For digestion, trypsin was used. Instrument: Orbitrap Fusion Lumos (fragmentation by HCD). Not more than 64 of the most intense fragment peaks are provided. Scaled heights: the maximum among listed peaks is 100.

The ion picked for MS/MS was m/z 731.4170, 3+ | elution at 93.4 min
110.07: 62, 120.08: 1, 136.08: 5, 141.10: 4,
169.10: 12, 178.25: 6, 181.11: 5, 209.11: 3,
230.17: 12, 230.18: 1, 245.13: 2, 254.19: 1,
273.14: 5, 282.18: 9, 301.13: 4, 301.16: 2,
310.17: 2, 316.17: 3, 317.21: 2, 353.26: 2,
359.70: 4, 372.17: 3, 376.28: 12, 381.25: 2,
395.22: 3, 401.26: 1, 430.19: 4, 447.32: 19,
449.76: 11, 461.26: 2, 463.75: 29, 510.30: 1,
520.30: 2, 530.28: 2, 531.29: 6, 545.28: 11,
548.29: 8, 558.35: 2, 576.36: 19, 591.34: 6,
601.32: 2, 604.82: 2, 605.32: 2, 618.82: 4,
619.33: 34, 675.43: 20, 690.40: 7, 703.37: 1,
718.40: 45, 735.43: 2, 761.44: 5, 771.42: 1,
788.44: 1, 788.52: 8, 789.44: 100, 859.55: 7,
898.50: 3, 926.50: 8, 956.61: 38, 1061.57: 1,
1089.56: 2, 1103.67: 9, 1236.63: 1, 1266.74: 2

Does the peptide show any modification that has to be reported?
Yes: a TMT 6/10/11-plex tag on the N-terminus and a TMT 6/10/11-plex tag on K17.

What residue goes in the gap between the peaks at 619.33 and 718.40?
Difference 99.07, in line with valine (V) (residue mass 99.07).

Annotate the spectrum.
y1 +K[+229.1629]: 376.28
y2 +A: 447.32
y3 +E: 576.36
y4 +V: 675.43
y5 +I: 788.52
y6 +A: 859.55
y7 +P: 956.61
y8 +F: 1103.67
y9 +Y: 1266.74
b1 +[+229.1629]-S: 317.21
b3 +SG: 461.26
b4 +S: 548.29
b5 +A: 619.33
b6 +V: 718.40
b7 +A: 789.44
b8 +H: 926.50
b8²⁺: 463.75
b9 +Y: 1089.56
b9²⁺: 545.28
b10 +F: 1236.63
b10²⁺: 618.82
y3-H2O: 558.35
b4-H2O: 530.28
b5-H2O: 601.32
b7-H2O: 771.42
a4: 520.30
a5: 591.34
a6: 690.40
a7: 761.44
a8: 898.50
a9: 1061.57
internal-PA-CO: 141.10
internal-PA: 169.10
internal-AH-CO: 181.11
internal-AH: 209.11
internal-FP: 245.13
internal-HY-CO: 273.14
internal-PAI: 282.18
internal-HY: 301.13
internal-FPA: 316.17
internal-AHY: 372.17
internal-PAIV: 381.25
internal-PAIVE: 510.30
immonium H: 110.07
immonium F: 120.08
immonium Y: 136.08
whole tag: 230.17

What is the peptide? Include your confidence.
#1 [+229.1629]-SSGSAVAHYFPAIVEAK[+229.1629]	very high, 99%

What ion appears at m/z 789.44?
m/z: 789.44 | Ion: b7 | Description: the first 7 residues (SSGSAVA), charge 1+

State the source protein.
2-succinyl-5-enolpyruvyl-6-hydroxy-3-cyclohexene-1-carboxylate synthase (menD, B8FTY8), residues 71 to 87.

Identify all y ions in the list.
y1, y2, y3, y4, y5, y6, y7, y8 and y9.

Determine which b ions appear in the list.
b1, b3, b4, b5, b6, b7, b8, b9 and b10.